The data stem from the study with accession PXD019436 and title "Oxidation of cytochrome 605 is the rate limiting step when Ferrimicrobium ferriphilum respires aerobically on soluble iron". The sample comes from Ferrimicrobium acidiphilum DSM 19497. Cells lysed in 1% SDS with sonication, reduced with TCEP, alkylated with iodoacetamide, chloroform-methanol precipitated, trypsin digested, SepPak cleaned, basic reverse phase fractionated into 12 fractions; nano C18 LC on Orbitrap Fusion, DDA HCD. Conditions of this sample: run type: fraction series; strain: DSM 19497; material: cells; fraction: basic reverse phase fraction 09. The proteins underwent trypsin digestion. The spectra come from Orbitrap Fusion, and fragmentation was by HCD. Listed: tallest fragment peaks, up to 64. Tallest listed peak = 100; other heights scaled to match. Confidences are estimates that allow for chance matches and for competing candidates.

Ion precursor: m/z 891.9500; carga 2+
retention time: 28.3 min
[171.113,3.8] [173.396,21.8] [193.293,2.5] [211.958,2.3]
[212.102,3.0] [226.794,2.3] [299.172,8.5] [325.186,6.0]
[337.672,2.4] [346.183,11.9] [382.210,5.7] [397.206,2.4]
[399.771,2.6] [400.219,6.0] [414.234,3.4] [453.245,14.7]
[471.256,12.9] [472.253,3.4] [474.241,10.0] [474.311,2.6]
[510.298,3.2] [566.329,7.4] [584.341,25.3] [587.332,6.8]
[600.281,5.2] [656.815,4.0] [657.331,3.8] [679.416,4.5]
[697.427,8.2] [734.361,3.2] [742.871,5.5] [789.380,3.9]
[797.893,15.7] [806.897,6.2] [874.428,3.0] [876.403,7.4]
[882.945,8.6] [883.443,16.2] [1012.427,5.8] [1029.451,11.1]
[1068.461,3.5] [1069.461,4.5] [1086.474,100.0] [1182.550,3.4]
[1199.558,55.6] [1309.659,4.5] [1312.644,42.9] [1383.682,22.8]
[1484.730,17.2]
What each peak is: [(1086.47, "y9"), (1199.56, "y10"), (1312.64, "y11"), (584.34, "b6"), (1383.68, "y12"), (1484.73, "y13"), (883.44, "precursor-NH3^2"), (797.89, "y14-H2O^2"), (453.25, "b5-H2O"), (471.26, "b5"), (346.18, "y3"), (1029.45, "y8"), (474.24, "y4"), (882.95, "precursor-H2O^2"), (299.17, "b3"), (697.43, "b7"), (566.33, "b6-H2O"), (876.40, "y7"), (587.33, "y5"), (806.90, "y14^2"), (400.22, "b4"), (1012.43, "y8-NH3"), (382.21, "b4-H2O"), (742.87, "y13^2"), (600.28, "y10^2"), (1309.66, "b12"), (679.42, "b7-H2O"), (1069.46, "y9-H2O 13C"), (171.11, "b2"), (1068.46, "y9-H2O"), (414.23, "int. QTAL"), (734.36, "y13-NH3^2")]
ID: AVQTALIGH[+15.9949]C[+57.0215]ELQGNR
How sure: 0.90
Alternative assignments: none close
PTMs: oxidation on H9 and carbamidomethylation on C10
Elemental formula: C73H123N25O25S
Precursor mass error: +0.7 ppm
From protein: Phage tail sheath protein (FEAC_28460, A0A0D8FR14)
Location: 269-284
Species: Ferrimicrobium acidiphilum
Precursor neutral mass: 1781.885 Da
Order not shown by the fragments: A1-V2, C10-E11, G14-R16